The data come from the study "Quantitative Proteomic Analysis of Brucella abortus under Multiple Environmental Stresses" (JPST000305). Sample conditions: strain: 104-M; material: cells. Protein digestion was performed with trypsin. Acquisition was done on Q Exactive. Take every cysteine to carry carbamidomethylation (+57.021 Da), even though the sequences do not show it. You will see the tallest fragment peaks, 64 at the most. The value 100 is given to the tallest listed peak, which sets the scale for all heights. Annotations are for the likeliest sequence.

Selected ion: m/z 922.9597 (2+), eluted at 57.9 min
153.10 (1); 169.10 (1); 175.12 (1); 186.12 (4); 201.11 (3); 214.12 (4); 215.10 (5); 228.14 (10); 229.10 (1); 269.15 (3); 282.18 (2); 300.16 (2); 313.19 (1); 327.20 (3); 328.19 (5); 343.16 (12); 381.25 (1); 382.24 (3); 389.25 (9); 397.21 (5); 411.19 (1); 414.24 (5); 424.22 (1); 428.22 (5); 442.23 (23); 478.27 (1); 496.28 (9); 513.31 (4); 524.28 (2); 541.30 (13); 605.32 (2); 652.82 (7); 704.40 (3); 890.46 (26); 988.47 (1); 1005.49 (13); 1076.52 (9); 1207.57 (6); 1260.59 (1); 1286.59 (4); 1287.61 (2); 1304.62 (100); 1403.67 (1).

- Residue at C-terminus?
  Arginine, R.

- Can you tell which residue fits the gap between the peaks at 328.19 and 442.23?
  The two peaks differ by 114.04; this matches asparagine (N), residue mass 114.04.

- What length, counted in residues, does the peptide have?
  17 residues in total.

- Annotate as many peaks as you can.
  - 175.12: y1
- 186.12: internal NV-CO
- 214.12: internal NV
- 215.10: b2
- 228.14: internal LN
- 229.10: internal PM
- 327.20: internal LNV
- 328.19: b3
- 343.16: internal DLN
- 389.25: y3
- 414.24: a4
- 424.22: b4-H2O
- 442.23: b4
- 513.31: a5
- 524.28: b5-NH3
- 541.30: b5
- 605.32: y5
- 652.82: y12++
- 704.40: y6
- 890.46: y8
- 988.47: y9-NH3
- 1005.49: y9
- 1076.52: y10
- 1207.57: y11
- 1286.59: y12-H2O
- 1287.61: y12-NH3
- 1304.62: y12
- 1403.67: y13

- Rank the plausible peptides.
  * VDLNVPMAN(+0.98)GEVTDLTR, probability 99%

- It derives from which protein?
  Phosphoglycerate kinase (pgk, Q9L560), residues 20 to 36.